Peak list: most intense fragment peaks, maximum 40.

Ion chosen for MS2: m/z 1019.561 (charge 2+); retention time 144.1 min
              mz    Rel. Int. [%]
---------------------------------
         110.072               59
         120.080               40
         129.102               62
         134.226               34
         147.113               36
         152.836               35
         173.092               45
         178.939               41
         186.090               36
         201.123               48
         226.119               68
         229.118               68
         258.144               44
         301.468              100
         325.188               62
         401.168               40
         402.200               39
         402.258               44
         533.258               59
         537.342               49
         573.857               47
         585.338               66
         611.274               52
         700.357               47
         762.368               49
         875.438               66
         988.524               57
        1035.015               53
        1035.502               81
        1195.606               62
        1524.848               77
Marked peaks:
y1-H2O 129.102
y1 147.113
a2 201.123
b2 229.118
internal-VPQ 325.188
y5 533.258
internal-PQVLV 537.342
y8 762.368
y9 875.438
y10 988.524
y15 1524.848
Leading candidate: VEEGVPQVLVLISAAPSSDK (confidence 0.90)
Theoretical neutral mass: 2037.0994 Da; Explained intensity: 38%; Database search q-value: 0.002; Precursor neutral mass: 2037.107 Da

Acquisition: Origin (species): Sus scrofa domesticus. The proteins had been digested by trypsin. Acquisition details: instrument Q Exactive HF, fragmentation HCD.